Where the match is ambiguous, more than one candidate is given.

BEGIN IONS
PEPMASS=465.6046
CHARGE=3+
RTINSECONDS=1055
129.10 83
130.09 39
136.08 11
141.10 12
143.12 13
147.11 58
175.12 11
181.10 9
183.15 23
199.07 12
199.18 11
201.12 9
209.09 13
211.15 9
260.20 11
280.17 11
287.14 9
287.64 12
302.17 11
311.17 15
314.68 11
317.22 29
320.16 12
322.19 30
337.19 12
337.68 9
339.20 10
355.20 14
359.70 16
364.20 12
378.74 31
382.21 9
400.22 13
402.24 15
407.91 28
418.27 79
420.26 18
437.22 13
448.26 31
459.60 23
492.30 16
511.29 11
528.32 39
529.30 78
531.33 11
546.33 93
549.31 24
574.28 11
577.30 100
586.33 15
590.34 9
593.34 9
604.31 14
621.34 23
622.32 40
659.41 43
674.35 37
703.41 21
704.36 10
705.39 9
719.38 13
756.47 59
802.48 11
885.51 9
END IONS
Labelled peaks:
ion	m/z
y1-H2O	129.10
y1-NH3	130.09
y1	147.11
internal PL-CO	183.15
y4-NH3++	201.12
internal PL	211.15
y2	260.20
internal QTG	287.14
b5-H2O++	311.17
y3	317.22
internal KEP-H2O	337.19
internal PLQ	339.20
internal KEP	355.20
b6-H2O++	359.70
b3-H2O	364.20
y7++	378.74
b3	382.21
internal LQTG	400.22
y4	418.27
precursor-H2O+++	459.60
b4-H2O	492.30
y5-H2O	528.32
y5-NH3	529.30
y5	546.33
b5-H2O	621.34
b5-NH3	622.32
y6	659.41
b6-NH3	719.38
y7	756.47
y8	885.51
Proposed sequence: (+57.02)-QPVKEPLQTGIK
Estimated probability: 0.45

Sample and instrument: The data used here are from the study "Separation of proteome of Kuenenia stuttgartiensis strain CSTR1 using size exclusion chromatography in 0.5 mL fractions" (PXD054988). The sample is from Candidatus Kuenenia stuttgartensis. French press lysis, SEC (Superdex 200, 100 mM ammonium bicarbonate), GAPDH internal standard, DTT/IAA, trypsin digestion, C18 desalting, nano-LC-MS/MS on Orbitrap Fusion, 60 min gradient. Conditions of this sample: run type: fraction series; strain: CSTR1; material: cell extract; extract: size exclusion fraction F3 (0.5 mL); fraction: F3. Cleavage enzyme: trypsin. The peptide ions were fragmented by HCD; the mass spectrometer was Orbitrap Fusion.